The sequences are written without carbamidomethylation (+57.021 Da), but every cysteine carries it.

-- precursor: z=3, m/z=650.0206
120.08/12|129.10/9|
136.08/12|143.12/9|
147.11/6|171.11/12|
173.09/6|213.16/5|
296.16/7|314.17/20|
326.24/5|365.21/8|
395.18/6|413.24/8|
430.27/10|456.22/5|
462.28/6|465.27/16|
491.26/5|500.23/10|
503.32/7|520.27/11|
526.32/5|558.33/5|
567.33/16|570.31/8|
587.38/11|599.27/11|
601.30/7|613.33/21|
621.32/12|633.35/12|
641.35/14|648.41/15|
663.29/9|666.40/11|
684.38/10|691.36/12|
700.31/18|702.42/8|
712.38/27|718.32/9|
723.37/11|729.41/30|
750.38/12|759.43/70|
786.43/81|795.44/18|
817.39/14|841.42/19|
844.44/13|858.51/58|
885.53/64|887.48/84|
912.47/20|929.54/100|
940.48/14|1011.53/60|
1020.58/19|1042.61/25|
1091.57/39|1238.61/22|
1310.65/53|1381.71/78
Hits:
#1 AELVLLAM[Oxidation]GFTGPEATLAK (confident)
Theoretical neutral mass: 1947.0387 Da; Error: +0.7 ppm; Share of listed intensity explained: 28%; Cleavages seen: 10 of 18; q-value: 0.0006
Ions assigned:
120.08/12 (F immonium)|129.10/9 (y1-H2O+)|
136.08/12 (n/a)|143.12/9 (n/a)|
147.11/6 (y1+)|171.11/12 (n/a)|
173.09/6 (a2+)|213.16/5 (n/a)|
296.16/7 (b3-H2O+)|314.17/20 (b3+)|
326.24/5 (internal LVL)|365.21/8 (y7++)|
395.18/6 (n/a)|413.24/8 (b4+)|
430.27/10 (n/a)|456.22/5 (n/a)|
462.28/6 (n/a)|465.27/16 (n/a)|
491.26/5 (n/a)|500.23/10 (n/a)|
503.32/7 (y5+)|520.27/11 (n/a)|
526.32/5 (b5+)|558.33/5 (n/a)|
567.33/16 (n/a)|570.31/8 (n/a)|
587.38/11 (n/a)|599.27/11 (n/a)|
601.30/7 (n/a)|613.33/21 (n/a)|
621.32/12 (n/a)|633.35/12 (n/a)|
641.35/14 (n/a)|648.41/15 (n/a)|
663.29/9 (n/a)|666.40/11 (n/a)|
684.38/10 (n/a)|691.36/12 (n/a)|
700.31/18 (n/a)|702.42/8 (n/a)|
712.38/27 (y7-NH3+)|718.32/9 (n/a)|
723.37/11 (n/a)|729.41/30 (y7+)|
750.38/12 (n/a)|759.43/70 (n/a)|
786.43/81 (y8+)|795.44/18 (n/a)|
817.39/14 (n/a)|841.42/19 (n/a)|
844.44/13 (n/a)|858.51/58 (n/a)|
885.53/64 (n/a)|887.48/84 (y9+)|
912.47/20 (n/a)|929.54/100 (n/a)|
940.48/14 (n/a)|1011.53/60 (n/a)|
1020.58/19 (n/a)|1042.61/25 (n/a)|
1091.57/39 (y11+)|1238.61/22 (y12+)|
1310.65/53 (n/a)|1381.71/78 (n/a)

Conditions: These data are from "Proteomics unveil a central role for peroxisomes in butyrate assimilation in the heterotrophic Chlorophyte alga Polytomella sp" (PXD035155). Organism(s): Polytomella sp. SAG 198.80. Conditions of this sample: strain: SAG 198.80; material: cells; medium: HAP medium with acetate (1 gC/L); time: exponential growth phase. The proteins were cleaved with trypsin. What were the spectra measured on? Q Exactive HF.